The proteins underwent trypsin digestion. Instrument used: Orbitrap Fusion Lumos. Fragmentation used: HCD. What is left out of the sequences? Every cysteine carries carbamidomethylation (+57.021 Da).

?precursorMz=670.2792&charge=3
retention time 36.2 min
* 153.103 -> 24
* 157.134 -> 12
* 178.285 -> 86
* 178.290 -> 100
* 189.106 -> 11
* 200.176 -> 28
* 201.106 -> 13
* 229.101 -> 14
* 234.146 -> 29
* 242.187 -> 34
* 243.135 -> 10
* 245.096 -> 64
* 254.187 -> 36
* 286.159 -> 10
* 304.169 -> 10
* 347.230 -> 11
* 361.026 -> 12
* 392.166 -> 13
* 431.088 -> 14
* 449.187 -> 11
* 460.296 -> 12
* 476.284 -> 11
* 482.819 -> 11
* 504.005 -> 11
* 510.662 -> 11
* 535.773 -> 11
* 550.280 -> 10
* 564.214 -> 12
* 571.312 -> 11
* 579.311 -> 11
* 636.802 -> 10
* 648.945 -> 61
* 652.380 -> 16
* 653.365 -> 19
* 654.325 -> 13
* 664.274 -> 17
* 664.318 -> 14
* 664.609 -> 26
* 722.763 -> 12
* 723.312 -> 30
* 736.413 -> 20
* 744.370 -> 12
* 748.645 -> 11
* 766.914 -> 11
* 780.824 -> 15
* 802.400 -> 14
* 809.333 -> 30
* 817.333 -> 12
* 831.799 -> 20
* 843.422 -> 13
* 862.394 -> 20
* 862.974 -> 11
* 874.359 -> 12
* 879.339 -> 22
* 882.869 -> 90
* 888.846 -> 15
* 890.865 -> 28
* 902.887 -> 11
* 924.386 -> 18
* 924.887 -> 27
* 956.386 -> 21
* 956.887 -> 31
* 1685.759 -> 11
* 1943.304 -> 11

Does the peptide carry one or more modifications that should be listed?
Yes, specifically oxidation on M2.

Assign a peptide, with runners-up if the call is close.
PM(+15.99)FGDNGSGMHCHMSLSK
Certainty: 98%

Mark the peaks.
234.146 y2, 245.096 b2, 347.230 y3, 392.166 b3, 449.187 b4, 564.214 b5, 648.945 prec-64^3+, 664.274 prec-18^3+, 664.609 prec-17^3+, 722.763 b13^2+, 723.312 y13^2+, 780.824 y14^2+, 809.333 y15^2+, 831.799 b15^2+, 862.394 y7, 874.359 y16-17^2+, 879.339 b9, 882.869 y16^2+, 924.386 y17-64^2+, 924.887 y17-64^2+ M+1, 956.386 y17^2+, 956.887 y17^2+ M+1